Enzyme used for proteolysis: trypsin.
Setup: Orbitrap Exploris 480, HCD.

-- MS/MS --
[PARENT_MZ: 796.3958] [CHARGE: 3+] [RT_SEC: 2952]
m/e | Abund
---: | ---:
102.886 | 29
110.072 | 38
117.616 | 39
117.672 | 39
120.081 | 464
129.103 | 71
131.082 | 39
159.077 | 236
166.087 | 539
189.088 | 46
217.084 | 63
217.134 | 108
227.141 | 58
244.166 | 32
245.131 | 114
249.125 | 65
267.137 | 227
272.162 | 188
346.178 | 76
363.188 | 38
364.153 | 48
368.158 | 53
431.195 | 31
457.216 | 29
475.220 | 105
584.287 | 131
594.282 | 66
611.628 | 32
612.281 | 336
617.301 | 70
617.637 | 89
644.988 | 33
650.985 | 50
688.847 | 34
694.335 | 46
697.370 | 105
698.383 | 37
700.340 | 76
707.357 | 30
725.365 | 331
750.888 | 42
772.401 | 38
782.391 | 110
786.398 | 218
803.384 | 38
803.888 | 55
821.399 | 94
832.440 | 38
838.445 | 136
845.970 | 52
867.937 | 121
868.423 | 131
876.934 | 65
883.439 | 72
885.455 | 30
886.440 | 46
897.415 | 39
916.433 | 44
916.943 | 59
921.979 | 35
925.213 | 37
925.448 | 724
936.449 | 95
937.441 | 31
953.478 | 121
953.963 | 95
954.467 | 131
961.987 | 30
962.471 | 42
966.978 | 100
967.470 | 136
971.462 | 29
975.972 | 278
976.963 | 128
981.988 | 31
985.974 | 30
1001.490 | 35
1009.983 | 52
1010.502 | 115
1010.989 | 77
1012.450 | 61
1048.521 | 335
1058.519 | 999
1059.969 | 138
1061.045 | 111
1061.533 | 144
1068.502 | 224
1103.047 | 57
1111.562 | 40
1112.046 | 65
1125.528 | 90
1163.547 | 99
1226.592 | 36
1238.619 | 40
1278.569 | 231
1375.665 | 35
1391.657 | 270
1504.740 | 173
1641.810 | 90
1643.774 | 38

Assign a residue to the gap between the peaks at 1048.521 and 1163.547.
Subtraction gives 115.026, which matches the residue mass of aspartate (D) (115.027).

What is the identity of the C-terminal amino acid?
F (phenylalanine).

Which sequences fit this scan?
TGIPFTEHLIDDYRLAYDTF (prob. 99%)

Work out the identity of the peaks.
m/z 1058.52: y17 2+
m/z 166.09: y1
m/z 120.08: imm F
m/z 612.28: internal PFTEH
m/z 1048.52: y8
m/z 725.37: internal PFTEHL
m/z 1391.66: y11
m/z 159.08: b2
m/z 1278.57: y10
m/z 267.14: y2
m/z 272.16: b3
m/z 1504.74: y12
m/z 868.42: y7-NH3
m/z 245.13: internal PF
m/z 217.13: internal PF-CO
m/z 475.22: internal PFTE
m/z 1163.55: y9
m/z 936.45: y15 2+
m/z 821.40: y13 2+
m/z 1641.81: y13
m/z 346.18: internal PFT
m/z 883.44: b8
m/z 249.13: y2-H2O
m/z 217.08: internal DT
m/z 1103.05: b19-NH3 2+
m/z 368.16: internal TEH
m/z 1009.98: y16 2+
m/z 364.15: y3-H2O
m/z 189.09: internal DT-CO
m/z 1111.56: b19 2+
m/z 131.08: a2
m/z 110.07: imm H
m/z 921.98: b16 2+
m/z 244.17: a3
m/z 885.46: y7

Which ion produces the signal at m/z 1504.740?
The ion y12 gives the peak at m/z 1504.740; it corresponds to the last 12 residues (LIDDYRLAYDTF), charge 1+.

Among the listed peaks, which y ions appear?
y1, y2, y7, y8, y9, y10, y11, y12, y13, y15, y16 and y17.

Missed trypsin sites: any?
Number missed: 1, directly after R14.